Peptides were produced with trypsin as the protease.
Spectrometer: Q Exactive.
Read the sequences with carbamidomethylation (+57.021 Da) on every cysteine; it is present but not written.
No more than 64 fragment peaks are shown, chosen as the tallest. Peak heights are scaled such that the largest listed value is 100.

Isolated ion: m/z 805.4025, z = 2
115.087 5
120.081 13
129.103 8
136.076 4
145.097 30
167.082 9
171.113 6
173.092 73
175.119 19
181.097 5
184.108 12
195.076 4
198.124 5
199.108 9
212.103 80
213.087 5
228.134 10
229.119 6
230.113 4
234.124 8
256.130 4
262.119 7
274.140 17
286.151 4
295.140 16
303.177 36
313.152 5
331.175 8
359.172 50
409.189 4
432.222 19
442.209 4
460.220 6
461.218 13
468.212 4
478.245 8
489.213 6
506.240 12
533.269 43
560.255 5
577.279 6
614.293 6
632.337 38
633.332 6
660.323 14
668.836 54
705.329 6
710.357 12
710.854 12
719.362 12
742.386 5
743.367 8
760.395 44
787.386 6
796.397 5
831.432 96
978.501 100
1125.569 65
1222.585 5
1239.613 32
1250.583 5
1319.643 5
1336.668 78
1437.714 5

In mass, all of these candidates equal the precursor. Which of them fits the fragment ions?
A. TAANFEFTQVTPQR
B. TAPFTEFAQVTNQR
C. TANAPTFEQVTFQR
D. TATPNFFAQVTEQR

Answer: D
Matched b and y ion counts: 5 for A, 5 for B, 5 for C and 16 for D.

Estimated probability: 99%
Interpreted peaks: 978.501 (y8); 831.432 (y7); 212.103 (internal PN); 1336.668 (y11); 173.092 (b2); 1125.569 (y9); 668.836 (y11^2+); 359.172 (internal PNF); 760.395 (y6); 533.269 (y4); 632.337 (y5); 303.177 (y2); 1239.613 (y10); 145.097 (a2); 175.119 (y1); 432.222 (y3); 274.140 (b3); 295.140 (internal TPN-H2O); 660.323 (y11-NH3^2+); 120.081 (imm. F); 506.240 (internal PNFF); 719.362 (y12^2+); 710.854 (y12-NH3^2+); 184.108 (internal PN-CO); 710.357 (y12-H2O^2+); 228.134 (internal QV); 199.108 (internal TP); 743.367 (y6-NH3); 234.124 (internal NF-CO); 262.119 (internal NF); 577.279 (internal PNFFA); 614.293 (b6-H2O); 171.113 (internal TP-CO); 460.220 (internal TPNF); 313.152 (internal TPN); 1319.643 (y11-NH3); 1437.714 (y12); 742.386 (y6-H2O); 181.097 (internal TP-H2O); 796.397 (prec-H2O^2+); 1222.585 (y10-NH3); 256.130 (b3-H2O); 409.189 (internal NFF); 286.151 (y2-NH3); 468.212 (b5-NH3)